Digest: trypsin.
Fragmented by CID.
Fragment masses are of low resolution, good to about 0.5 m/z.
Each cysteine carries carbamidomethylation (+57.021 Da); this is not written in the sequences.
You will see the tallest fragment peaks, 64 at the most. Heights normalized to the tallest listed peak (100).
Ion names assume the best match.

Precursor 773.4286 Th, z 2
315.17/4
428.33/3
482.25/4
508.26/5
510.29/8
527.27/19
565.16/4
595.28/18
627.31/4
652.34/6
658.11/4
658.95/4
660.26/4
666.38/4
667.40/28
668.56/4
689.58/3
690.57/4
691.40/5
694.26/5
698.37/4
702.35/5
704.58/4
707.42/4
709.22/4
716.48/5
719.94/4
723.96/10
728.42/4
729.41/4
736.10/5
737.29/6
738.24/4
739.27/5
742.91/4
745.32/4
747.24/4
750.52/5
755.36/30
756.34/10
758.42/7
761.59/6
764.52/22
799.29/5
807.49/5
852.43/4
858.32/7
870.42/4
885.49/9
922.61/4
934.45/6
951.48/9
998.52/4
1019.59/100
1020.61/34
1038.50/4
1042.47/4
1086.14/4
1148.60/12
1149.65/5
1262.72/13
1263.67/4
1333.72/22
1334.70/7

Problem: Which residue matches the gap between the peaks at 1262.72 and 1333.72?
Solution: The peaks are 71.00 apart, matching alanine (A) with residue mass 71.04.

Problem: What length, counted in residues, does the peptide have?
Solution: Number of residues: 14.

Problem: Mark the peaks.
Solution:
  508.26 y4
  527.27 b5
  595.28 y5
  667.40 y12++
  694.26 y6
  723.96 y13++
  739.27 b7
  764.52 prec-H2O++
  807.49 y7
  852.43 b8
  922.61 y8
  934.45 b9-NH3
  951.48 b9
  1019.59 y9
  1020.61 y9 13C
  1038.50 b10
  1148.60 y10
  1149.65 y10 13C
  1262.72 y11
  1263.67 y11 13C
  1333.72 y12
  1334.70 y12 13C

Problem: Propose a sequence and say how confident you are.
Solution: VIANEPDLVSFLTK (0.99)

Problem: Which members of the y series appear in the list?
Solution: y4, y5, y6, y7, y8, y9, y10, y11, y12 and y13.

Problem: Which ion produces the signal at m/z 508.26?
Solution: The ion y4 accounts for m/z 508.26: the last 4 residues (FLTK), charge 1+.